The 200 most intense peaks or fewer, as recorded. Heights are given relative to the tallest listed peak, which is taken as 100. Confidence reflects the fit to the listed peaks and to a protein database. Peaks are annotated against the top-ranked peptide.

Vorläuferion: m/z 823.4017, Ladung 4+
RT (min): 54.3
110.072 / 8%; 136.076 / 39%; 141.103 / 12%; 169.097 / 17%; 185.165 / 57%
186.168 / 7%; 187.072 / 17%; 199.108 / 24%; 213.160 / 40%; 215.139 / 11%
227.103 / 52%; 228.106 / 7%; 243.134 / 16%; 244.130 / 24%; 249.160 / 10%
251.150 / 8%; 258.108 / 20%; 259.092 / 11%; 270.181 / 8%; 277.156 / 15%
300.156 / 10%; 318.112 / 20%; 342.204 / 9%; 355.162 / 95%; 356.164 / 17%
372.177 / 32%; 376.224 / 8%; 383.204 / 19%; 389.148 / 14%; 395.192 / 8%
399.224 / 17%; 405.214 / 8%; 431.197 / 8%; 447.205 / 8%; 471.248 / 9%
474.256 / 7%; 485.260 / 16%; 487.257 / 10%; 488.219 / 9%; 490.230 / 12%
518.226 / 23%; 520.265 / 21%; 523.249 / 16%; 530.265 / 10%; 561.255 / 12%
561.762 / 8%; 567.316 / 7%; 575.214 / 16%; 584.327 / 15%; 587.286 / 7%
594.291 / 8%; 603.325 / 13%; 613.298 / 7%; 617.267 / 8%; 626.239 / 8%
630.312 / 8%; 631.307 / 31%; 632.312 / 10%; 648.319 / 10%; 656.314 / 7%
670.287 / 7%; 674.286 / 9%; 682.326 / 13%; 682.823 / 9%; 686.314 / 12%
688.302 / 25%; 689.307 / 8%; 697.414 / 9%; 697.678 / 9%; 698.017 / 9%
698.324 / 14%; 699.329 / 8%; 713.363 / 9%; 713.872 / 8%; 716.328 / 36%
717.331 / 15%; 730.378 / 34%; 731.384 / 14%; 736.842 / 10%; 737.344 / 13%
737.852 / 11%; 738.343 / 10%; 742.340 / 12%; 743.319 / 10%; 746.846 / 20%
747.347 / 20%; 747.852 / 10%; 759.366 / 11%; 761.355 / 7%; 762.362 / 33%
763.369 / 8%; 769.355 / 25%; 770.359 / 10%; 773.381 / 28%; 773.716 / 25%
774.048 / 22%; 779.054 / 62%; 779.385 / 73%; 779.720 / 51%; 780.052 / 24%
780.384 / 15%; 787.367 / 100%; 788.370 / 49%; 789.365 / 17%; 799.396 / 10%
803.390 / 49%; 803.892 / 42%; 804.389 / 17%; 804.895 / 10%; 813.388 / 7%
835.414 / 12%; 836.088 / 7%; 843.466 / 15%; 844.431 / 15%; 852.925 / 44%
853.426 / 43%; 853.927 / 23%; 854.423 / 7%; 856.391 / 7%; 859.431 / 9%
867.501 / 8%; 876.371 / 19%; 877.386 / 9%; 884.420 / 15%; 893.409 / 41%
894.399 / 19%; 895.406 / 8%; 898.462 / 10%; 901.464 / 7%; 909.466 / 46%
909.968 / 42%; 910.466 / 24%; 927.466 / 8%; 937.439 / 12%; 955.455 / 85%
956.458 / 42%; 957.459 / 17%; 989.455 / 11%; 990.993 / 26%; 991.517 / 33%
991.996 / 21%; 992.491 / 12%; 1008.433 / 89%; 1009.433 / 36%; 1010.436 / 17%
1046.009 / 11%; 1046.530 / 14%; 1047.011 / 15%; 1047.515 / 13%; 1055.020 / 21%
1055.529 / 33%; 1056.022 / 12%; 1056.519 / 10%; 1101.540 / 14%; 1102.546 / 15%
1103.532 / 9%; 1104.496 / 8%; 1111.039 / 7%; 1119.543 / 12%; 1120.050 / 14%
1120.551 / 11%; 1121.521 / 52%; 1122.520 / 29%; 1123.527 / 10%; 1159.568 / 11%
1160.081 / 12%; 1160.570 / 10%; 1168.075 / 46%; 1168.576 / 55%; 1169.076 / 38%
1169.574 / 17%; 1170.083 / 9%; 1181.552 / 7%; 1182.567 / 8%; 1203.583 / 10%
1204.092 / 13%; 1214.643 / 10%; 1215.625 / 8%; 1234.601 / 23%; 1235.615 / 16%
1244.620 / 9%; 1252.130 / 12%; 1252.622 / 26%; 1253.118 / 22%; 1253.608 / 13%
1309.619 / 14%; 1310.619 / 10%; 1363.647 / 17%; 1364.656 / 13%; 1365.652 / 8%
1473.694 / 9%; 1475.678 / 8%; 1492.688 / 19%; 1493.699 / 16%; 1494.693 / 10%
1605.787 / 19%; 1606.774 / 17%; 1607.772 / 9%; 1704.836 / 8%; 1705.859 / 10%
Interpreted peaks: b8 787.367; internal-PEQ 355.162; y8 1008.433; b10 955.455; y19+++ isotope 779.385; y19+++ 779.054; a2 185.165; y19++ isotope 1168.576; y9 1121.521; internal-PE 227.103; y19+++ 2nd isotope 779.720; b8 isotope 788.370; y13++ 803.390; y15++ 909.466; y19++ 1168.075; y14++ 852.925; y14++ isotope 853.426; y15++ isotope 909.968; y13++ isotope 803.892; b10 isotope 956.458; y7 893.409; b2 213.160; imm Y 136.076; y19++ 2nd isotope 1169.076; y8 isotope 1009.433; b7 716.328; internal-PEQYLV 730.378; y6 762.362; y17++ isotope 1055.529; internal-LEE 372.177; internal-PEQYL 631.307; y9 isotope 1122.520; y16++ 990.993; y21++ isotope 1252.622; b8-H2O 769.355; internal-PE-CO 199.108; y19+++ 3rd isotope 780.052; y15++ 2nd isotope 910.466; internal-PEQY 518.226; y10 1234.601; y14++ 2nd isotope 853.927; y21++ 2nd isotope 1253.118; y4 520.265; y17++ 1055.020; y12++ 746.846; internal-GEM 318.112; internal-EQ 258.108; y12++ isotope 747.347; y12 1492.688; y13 1605.787; y7-NH3 876.371; y3 383.204; y13++ 2nd isotope 804.389; internal-AP 169.097; internal-GE 187.072; y19++ 3rd isotope 1169.574; y8 2nd isotope 1010.436; internal-PEQ isotope 356.164; b4 399.224; y11 1363.647; b10 2nd isotope 957.459; internal-LEEL 485.260; internal-PAPEQ 523.249; internal-LE 243.134; y10 isotope 1235.615; y12 isotope 1493.699; internal-YL 277.156; b7 isotope 717.331; b9 884.420; y18++ isotope 1120.050; b13 1309.619; internal-MGEA 389.148; internal-PEQYLV isotope 731.384; b7-H2O 698.324; y11++ 682.326; y20++ isotope 1204.092; y11 isotope 1364.656; internal-PAPEQY 686.314; y17++ 2nd isotope 1056.022; internal-AP-CO 141.103; y18++ 1119.543; y21++ 1252.130; b10-H2O 937.439; internal-EE 259.092; y18++ 2nd isotope 1120.551; internal-LE-CO 215.139; y19-NH3++ 1159.568; b5 530.265; b13 isotope 1310.619; internal-YL-CO 249.160; y13++ 3rd isotope 804.895; internal-LGE 300.156; y12 2nd isotope 1494.693; y5 648.319; y9 2nd isotope 1123.527; internal-PEQYL isotope 632.312; y12++ 2nd isotope 747.852; y17++ 3rd isotope 1056.519; b8-H2O isotope 770.359; y20++ 1203.583; y11++ isotope 682.823; internal-VLE 342.204; internal-VLEE 471.248; y11 2nd isotope 1365.652; b7-H2O isotope 699.329; y9-NH3 1104.496; internal-YLV 376.224; imm H 110.072; y12-NH3 1475.678; a10 927.466; y7++ 447.205; y14 1704.836; b3 270.181; internal-QYL 405.214; internal-LGEM 431.197; y6 isotope 763.369; internal-PAPE 395.192; internal-HL 251.150; y18-NH3++ 1111.039; b12 1181.552; y14++ 3rd isotope 854.423; a2 isotope 186.168; internal-PE isotope 228.106; b6 587.286
Peptide: VLGEMGEAPAPEQYLVLEELIDMNQHHLN picked at isotope +1
Confidence: 90%
Mods: none
Monoisotopic mass: 3288.5795 Da
Explained intensity: 76%
Bonds covered: 25 of 28
Source protein: Mevalonate kinase (MVK, Q03426)
Position in protein: 278-306
Organism: Homo sapiens
Observed mass: 3289.578 Da (M+1 peak)

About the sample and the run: The sample analysed here came from Homo sapiens. Precursors were fragmented using HCD.